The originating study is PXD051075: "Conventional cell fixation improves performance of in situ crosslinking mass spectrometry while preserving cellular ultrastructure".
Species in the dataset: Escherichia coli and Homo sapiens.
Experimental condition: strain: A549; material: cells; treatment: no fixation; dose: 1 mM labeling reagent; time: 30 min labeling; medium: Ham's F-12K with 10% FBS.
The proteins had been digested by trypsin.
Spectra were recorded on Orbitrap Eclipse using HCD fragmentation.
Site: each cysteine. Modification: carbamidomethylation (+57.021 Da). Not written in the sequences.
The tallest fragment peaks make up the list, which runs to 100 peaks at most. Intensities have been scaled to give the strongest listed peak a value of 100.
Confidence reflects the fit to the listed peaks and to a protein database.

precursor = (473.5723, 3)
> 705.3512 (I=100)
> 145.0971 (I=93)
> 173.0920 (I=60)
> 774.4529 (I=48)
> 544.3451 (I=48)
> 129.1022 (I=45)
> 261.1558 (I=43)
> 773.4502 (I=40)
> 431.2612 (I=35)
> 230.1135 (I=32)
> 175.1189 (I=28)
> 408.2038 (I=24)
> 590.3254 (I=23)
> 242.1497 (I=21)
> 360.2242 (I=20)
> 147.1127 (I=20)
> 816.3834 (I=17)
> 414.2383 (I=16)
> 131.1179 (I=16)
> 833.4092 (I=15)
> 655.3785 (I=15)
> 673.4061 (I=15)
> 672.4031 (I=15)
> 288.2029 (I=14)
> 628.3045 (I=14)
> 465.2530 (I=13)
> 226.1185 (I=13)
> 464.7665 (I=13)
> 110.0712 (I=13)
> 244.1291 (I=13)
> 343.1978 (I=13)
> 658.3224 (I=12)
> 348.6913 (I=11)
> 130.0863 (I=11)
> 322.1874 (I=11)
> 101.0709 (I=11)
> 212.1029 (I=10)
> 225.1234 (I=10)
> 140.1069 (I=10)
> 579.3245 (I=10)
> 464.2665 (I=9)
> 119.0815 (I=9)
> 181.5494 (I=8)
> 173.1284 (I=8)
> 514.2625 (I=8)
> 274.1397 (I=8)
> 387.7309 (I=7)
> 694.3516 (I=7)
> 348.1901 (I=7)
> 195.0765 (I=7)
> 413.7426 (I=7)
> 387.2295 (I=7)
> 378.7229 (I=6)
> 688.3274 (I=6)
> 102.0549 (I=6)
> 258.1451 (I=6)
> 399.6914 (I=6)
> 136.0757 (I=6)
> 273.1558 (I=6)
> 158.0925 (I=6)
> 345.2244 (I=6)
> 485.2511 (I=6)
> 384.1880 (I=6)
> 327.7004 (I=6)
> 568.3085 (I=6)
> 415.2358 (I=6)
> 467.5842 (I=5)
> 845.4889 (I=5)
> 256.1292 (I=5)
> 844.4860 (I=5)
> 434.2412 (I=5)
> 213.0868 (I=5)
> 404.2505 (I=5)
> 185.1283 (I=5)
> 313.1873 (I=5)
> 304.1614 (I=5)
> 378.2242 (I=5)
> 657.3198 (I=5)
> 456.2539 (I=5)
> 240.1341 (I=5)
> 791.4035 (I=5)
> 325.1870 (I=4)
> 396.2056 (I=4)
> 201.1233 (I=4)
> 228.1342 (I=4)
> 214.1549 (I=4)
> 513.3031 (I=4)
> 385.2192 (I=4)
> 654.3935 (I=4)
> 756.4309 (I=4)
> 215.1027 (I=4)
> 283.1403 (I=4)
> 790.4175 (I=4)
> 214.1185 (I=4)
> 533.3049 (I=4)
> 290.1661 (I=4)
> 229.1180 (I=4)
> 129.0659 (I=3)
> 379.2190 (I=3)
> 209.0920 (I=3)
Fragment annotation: 147.1127 y1, 579.3245 y4, 290.1661 y4++, 694.3516 y5, 791.4035 y6, 396.2056 y6++, 385.2192 b3, 514.2625 b4, 628.3045 b5, 129.1022 y1-H2O, 130.0863 y1-NH3, 258.1451 y2-H2O, 102.0549 imm(E)
What it could be:
- LRDENPDFREK: good
Formula: C60H95N19O21
Precursor error: +0.1 ppm
Share of listed intensity explained: 11%
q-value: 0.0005
Protein: Fatty acyl-CoA reductase 1 (FAR1, Q8WVX9)
Protein's organism: Homo sapiens
Order not shown by the fragments: L1-D3, F8-E10
Another precursor seems to contribute: TATQLAVNK/2 at m/z 473.27, with 173.0920 b2, 261.1558 y2, 274.1397 b3, 360.2242 y3, 431.2612 y4, 544.3451 y5, 672.4031 y6, 773.4502 y7, 844.4860 y8